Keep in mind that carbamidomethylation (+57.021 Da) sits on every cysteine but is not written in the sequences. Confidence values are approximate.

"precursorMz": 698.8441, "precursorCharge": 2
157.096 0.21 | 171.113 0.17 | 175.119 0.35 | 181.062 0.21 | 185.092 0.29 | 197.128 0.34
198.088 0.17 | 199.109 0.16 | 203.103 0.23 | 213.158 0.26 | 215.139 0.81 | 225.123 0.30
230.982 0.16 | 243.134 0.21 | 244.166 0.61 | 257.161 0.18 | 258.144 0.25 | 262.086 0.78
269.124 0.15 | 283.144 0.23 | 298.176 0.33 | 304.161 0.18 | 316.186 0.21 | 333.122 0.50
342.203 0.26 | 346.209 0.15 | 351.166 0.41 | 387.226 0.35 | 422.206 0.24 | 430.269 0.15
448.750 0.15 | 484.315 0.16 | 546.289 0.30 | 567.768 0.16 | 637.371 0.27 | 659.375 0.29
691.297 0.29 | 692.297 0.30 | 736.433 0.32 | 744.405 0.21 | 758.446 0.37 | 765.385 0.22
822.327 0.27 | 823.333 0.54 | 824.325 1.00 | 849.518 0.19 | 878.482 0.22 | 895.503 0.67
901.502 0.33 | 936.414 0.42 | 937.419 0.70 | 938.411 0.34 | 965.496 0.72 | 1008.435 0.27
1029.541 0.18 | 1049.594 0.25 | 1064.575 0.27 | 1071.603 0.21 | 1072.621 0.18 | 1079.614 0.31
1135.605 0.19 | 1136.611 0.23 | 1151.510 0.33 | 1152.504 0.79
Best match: NM(+15.99)AVSLTM(+15.99)SPSVK
Estimated confidence: confident
Modified residues: oxidation on M2 and oxidation on M8
Formula: C57H101N15O21S2
Calculated mass: 1395.6738 Da
Error: -0.1 ppm
Share of listed intensity explained: 23%
Bond coverage: 7 of 12
Protein match: Large ribosomal subunit protein uL1 (rplA, O67759)
Protein's organism: Aquifex aeolicus
Observed mass: 1395.674 Da
Order not fixed by the main ion series: N1-M2, T7-S9, P10-S11, V12-K13
What each peak is: b2 (262.086), y9 (965.496), b3 (333.122), b11 (1151.510), y9-CH4SO (901.502), y10 (1064.575), y11 13C (1136.611), y8 (878.482), y7 (765.385), y11-CH4SO (1071.603), y3-NH3 (316.186), y11 (1135.605), b2-CH4SO (198.088), b3-CH4SO (269.124), y4 (430.269)
Likely interfering peptide: TTLALHVIAEAQK, 2+, precursor 697.90. Ions: b2 (203.103), y3 (346.209), b4 (387.226), y5 (546.289), b6 (637.371), y6 (659.375), b7 (736.433), y7 (758.446), b8 (849.518), y8 (895.503)

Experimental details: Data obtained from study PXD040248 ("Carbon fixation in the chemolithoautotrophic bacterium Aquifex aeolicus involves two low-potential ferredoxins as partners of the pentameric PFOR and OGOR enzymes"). Organism: Aquifex aeolicus. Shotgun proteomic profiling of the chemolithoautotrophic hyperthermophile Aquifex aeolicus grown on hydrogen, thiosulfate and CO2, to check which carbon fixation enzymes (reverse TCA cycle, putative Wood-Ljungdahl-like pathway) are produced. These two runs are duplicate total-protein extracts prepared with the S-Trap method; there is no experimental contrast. The sample: strain: VF5; material: cells; medium: SME mineral medium with thiosulfate under H2/CO2; time: late exponential phase; extract: total protein extract (5% SDS), S-Trap digestion. Digestion: trypsin. Instrument: Q Exactive; fragmentation: HCD.